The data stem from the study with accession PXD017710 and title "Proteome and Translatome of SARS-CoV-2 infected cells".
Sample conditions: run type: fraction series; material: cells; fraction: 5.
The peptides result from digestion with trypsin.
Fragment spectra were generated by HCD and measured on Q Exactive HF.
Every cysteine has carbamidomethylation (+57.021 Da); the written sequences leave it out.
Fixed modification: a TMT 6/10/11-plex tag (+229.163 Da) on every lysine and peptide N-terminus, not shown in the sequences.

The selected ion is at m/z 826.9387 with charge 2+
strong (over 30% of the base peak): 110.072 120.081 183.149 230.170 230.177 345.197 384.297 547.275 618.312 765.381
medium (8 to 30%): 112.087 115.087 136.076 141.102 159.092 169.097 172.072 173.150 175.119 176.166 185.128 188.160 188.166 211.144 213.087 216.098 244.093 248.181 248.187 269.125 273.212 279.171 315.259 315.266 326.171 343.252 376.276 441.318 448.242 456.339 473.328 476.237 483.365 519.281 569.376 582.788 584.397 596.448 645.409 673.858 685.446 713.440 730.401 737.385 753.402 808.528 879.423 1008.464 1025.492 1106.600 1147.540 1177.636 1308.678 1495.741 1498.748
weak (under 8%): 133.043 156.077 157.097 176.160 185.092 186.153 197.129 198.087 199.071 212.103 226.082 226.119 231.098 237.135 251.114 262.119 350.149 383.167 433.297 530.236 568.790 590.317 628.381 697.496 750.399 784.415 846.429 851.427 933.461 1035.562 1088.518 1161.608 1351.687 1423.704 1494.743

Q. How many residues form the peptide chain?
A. It contains 12 residues.

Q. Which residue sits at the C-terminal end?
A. Phenylalanine (F)

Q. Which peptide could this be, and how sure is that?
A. DMAAFNERPIIF - 0.99

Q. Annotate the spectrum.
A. 230.17 (tag ion) | 120.08 (immonium F) | 618.31 (b4) | 345.20 (b1) | 547.28 (b3) | 765.38 (b5) | 476.24 (b2) | 1308.68 (y11) | 879.42 (b6) | 1147.54 (b8-NH3) | 582.79 (b8++) | 448.24 (a2) | 112.09 (immonium R-NH3) | 737.39 (a5) | 1177.64 (y10) | 519.28 (a3) | 1008.46 (b7) | 645.41 (y5) | 1106.60 (y9) | 279.17 (y2) | 590.32 (a4) | 1035.56 (y8) | 628.38 (y5-NH3) | 851.43 (a6)

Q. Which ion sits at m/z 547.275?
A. The peak at m/z 547.275 is assigned to b3, which represents the first 3 residues (DMA), charge 1+.